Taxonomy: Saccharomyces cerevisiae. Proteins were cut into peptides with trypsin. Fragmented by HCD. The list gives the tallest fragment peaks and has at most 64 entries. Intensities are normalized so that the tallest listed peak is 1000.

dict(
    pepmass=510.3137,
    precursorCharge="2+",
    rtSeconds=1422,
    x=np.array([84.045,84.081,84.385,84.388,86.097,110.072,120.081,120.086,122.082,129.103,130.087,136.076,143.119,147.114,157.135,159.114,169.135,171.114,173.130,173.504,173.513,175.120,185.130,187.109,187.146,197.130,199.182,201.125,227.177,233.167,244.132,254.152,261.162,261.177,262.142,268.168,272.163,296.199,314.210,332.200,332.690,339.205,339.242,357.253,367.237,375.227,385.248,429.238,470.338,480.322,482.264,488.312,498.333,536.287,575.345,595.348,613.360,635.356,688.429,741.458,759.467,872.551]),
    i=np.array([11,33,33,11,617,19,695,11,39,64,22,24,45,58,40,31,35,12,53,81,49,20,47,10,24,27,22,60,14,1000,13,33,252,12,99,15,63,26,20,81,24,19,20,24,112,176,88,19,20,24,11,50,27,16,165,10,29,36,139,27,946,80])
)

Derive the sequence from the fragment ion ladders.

The 2+ precursor ion, m/z 510.3137, has neutral mass 1018.613 Da.

In the y series, reading runs from the C-terminus and begins at water plus a proton (19.018):
y1 147.114: +128.096 = K
y2 262.142: +115.028 = D
y3 375.227: +113.085 = L/I
y4 488.312: +113.085 = L/I
y5 575.345: +87.033 = S
y6 688.429: +113.084 = L/I
y7 759.467: +71.038 = A
y8 872.551: +113.084 = L/I
Gap between the last y ion and the whole peptide (MH+): 147.07 = F

b ions read from the N-terminal end; the starting point is a proton (1.007):
b2 261.162: +260.155 = a gap, perhaps F + L/I
b3 332.200: +71.038 = A

Peptide matched to the spectrum: FIALSILDK, computed mass 1018.606 Da. The mass differences alone cannot distinguish L from I.

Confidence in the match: 0.99
Peak labels: 84.081 is immonium K-17; 86.097 is immonium L/I; 120.081 is immonium F; 129.103 is y1-18; 130.087 is y1-17; 147.114 is y1; 157.135 is internal IA-28; 173.130 is internal LS-28; 185.130 is internal IA; 199.182 is internal IL-28; 201.125 is internal LS; 227.177 is internal IL; 233.167 is a2; 244.132 is y2-18; 254.152 is internal ALS-18; 261.162 is b2; 262.142 is y2; 272.163 is internal ALS; 296.199 is internal LSI-18; 314.210 is internal LSI; 332.200 is b3; 375.227 is y3; 385.248 is internal IALS; 429.238 is internal SILD; 488.312 is y4; 575.345 is y5; 688.429 is y6; 741.458 is y7-18; 759.467 is y7; 872.551 is y8